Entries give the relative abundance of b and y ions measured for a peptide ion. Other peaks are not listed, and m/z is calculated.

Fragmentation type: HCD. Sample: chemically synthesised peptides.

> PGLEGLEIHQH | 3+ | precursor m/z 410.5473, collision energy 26
155.08 48 b2
156.08 36 y1
211.10 39 y3 2+
267.64 47 y4 2+
268.17 19 b3
284.14 32 y2
332.16 11 y5 2+
388.71 10 y6 2+
397.21 30 b4
417.22 29 y7 2+
421.19 100 y3
454.23 50 b5
473.75 10 b9 2+
481.74 28 y8 2+
534.28 56 y4
537.78 4 b10 2+
538.28 17 y9 2+
566.79 34 y10 2+
567.31 49 b6
663.32 46 y5
696.36 33 b7
776.40 9 y6
809.44 5 b8
833.43 37 y7
946.50 4 b9
962.47 14 y8

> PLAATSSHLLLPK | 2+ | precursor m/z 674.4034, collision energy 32
147.11 12 y1
211.14 58 b2
244.17 100 y2
282.18 44 b3
353.22 16 b4
357.25 14 y3
383.20 7 b8 2+
439.74 14 b9 2+
447.77 1 y8 2+
454.27 4 b5
470.33 6 y4
496.28 10 b10 2+
533.82 6 y10 2+
552.82 1 b11 2+
569.33 20 y11 2+
583.42 4 y5
625.88 7 y12 2+
720.48 6 y6
765.39 9 b8
807.51 6 y7
878.47 13 b9
991.56 24 b10
995.59 19 y9
1066.63 19 y10
1104.64 22 b11
1137.66 36 y11
1250.75 6 y12

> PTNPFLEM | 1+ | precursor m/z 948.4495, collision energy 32
199.11 14 b2
313.15 100 b3
410.20 37 b4
557.27 41 b5
636.31 98 y5
670.36 35 b6
799.40 19 b7

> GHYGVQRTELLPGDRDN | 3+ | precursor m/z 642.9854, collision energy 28
195.09 44 b2
337.15 13 y6 2+
358.15 12 b3
393.69 1 y7 2+
404.19 2 y3
415.17 2 b4
514.24 1 b5
514.75 8 y9 2+
571.29 17 b10 2+
576.24 2 y5
627.83 22 b11 2+
643.33 100 y11 2+
673.29 26 y6
707.36 4 y12 2+
756.89 2 y13 2+
785.40 26 y14 2+
866.93 45 y15 2+
899.45 2 b8
1141.57 1 b10
1254.66 2 b11

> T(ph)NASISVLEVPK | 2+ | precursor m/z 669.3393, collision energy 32
147.11 7 y1
244.17 100 y2
296.06 5 b2
343.23 20 y3
367.10 4 b3
472.28 11 y4
585.36 22 y5
684.43 15 y6
771.46 74 y7
884.55 32 y8
971.58 99 y9
1042.61 21 y10
1156.66 11 y11

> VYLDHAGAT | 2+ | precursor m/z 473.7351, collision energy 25
120.07 15 y1
191.10 2 y2
263.14 38 b2
376.22 1 b3
378.69 1 b7 2+
414.21 2 b8 2+
424.20 7 y8 2+
456.22 7 y5
571.25 16 y6
628.31 1 b5
684.33 100 y7
699.35 2 b6
756.37 5 b7
827.40 14 b8
847.39 38 y8

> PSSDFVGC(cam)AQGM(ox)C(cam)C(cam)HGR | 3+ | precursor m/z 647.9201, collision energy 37
175.12 33 y1
185.09 74 b2
232.14 100 y2
265.12 43 y4 2+
272.12 9 b3
369.20 54 y3
387.15 96 b4
447.16 28 y7 2+
529.23 41 y4
534.22 80 b5
626.73 9 y10 2+
633.29 30 b6
655.24 28 y11 2+
689.26 80 y5
704.77 20 y12 2+
836.30 11 y6
850.34 9 b8
893.32 85 y7
1021.38 33 y8
1092.41 35 y9
1309.47 54 y11

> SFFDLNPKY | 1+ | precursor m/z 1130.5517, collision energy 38
182.08 2 y1
235.11 100 b2
310.18 46 y2
382.18 17 b3
407.23 59 y3
497.20 36 b4
521.27 7 y4
610.29 5 b5
634.36 2 y5

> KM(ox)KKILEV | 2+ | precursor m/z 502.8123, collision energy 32
118.09 23 y1
247.13 18 y2
276.14 14 b2
323.21 5 b5 2+
360.21 6 y3
379.75 26 b6 2+
404.23 11 b3
438.76 13 y7 2+
444.27 100 b7 2+
532.33 10 b4
601.39 9 y5
645.41 21 b5
729.49 32 y6
758.50 24 b6
876.52 20 y7
887.54 7 b7

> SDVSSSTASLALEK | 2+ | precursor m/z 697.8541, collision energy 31
147.11 19 y1
203.07 45 b2
276.16 13 y2
302.13 38 b3
389.17 16 b4
389.24 14 y3
460.28 20 y4
573.36 6 y5
660.39 24 y6
731.43 30 y7
832.48 31 y8
919.51 38 y9
1006.54 59 y10
1093.57 100 y11
1192.64 11 y12

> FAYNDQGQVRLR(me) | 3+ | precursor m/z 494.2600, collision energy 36
189.13 19 y1
219.11 18 b2
302.22 5 y2
343.23 1 y5 2+
371.74 11 y6 2+
435.77 91 y7 2+
493.28 22 y8 2+
550.30 56 y9 2+
631.83 100 y10 2+
667.35 56 y11 2+
742.47 4 y6